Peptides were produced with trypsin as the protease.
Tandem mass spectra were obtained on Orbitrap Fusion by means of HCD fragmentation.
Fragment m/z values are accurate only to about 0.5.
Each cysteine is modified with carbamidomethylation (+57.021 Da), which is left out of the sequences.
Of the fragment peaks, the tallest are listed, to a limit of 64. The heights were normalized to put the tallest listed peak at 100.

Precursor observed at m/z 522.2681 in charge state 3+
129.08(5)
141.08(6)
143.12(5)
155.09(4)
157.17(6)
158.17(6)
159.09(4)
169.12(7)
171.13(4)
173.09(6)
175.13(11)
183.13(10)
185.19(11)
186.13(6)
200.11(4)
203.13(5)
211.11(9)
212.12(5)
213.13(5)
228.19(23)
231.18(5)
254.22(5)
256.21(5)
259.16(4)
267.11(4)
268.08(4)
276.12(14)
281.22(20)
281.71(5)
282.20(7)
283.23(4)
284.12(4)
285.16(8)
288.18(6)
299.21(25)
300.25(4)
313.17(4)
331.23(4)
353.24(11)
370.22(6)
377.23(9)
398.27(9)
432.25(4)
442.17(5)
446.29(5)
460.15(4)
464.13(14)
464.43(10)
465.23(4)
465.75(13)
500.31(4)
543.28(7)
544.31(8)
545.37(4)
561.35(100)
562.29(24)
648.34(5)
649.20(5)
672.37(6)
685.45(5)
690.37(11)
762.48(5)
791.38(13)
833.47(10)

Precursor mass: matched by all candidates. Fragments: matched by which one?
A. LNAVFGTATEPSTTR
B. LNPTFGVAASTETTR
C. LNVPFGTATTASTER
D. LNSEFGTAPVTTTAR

Which one? A, LNAVFGTATEPSTTR.

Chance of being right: 0.99
What each peak is:
157.17 → y1-18
175.13 → y1
211.11 → b2-17
228.19 → b2
259.16 → y2-17
276.12 → y2
281.22 → b3-18 or y5^2
299.21 → b3
377.23 → y3
398.27 → b4
446.29 → y4-18
464.13 → y4
543.28 → y5-18
544.31 → y5-17
561.35 → y5
562.29 → y5 iso1
672.37 → y6-18
690.37 → y6
791.38 → y7